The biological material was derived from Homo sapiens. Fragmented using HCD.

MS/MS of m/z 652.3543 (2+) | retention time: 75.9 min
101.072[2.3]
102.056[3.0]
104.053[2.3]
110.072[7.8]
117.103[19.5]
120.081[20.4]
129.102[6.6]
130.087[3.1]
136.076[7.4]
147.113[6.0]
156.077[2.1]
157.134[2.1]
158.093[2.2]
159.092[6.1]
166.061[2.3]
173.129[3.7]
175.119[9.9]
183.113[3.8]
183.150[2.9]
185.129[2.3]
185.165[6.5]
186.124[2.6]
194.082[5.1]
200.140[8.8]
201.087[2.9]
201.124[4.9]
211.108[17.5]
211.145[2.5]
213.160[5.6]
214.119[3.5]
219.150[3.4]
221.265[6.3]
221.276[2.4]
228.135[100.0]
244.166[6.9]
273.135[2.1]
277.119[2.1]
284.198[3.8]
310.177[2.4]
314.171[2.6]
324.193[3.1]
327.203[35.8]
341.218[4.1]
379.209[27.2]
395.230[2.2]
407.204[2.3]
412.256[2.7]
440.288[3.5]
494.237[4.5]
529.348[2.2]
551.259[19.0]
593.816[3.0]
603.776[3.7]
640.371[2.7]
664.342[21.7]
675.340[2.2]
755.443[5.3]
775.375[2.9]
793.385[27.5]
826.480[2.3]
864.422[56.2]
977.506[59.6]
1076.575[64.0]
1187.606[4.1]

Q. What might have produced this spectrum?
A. VQVLAEIGDFGR [0.99]

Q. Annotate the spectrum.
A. 101.072 is imm(Q) | 102.056 is imm(E) | 120.081 is imm(F) | 157.134 is internal LA-28 | 158.093 is y1-17 | 175.119 is y1 | 185.129 is internal LA | 185.165 is internal VL-28 | 200.140 is a2 | 201.087 is internal AE | 211.108 is b2-17 | 213.160 is internal VL | 228.135 is b2 | 284.198 is internal VLA | 310.177 is b3-17 | 314.171 is internal LAE | 327.203 is b3 | 341.218 is internal QVL | 379.209 is y3 | 412.256 is internal QVLA | 440.288 is b4 | 494.237 is y4 | 551.259 is y5 | 593.816 is y11-18^2+ | 640.371 is b6 | 664.342 is y6 | 775.375 is y7-18 | 793.385 is y7 | 864.422 is y8 | 977.506 is y9 | 1076.575 is y10 | 1187.606 is y11-17

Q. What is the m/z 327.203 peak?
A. m/z 327.203 is due to b3, that is, the first 3 residues (VQV), charge 1+.

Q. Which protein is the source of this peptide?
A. Solute carrier family 22 member 13 (SLC22A13, Q9Y226), residues 5 to 16.

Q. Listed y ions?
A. y1, y3, y4, y5, y6, y7, y8, y9 and y10.

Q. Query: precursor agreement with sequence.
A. Against the calculated m/z of 652.3539, the error is +0.6 ppm.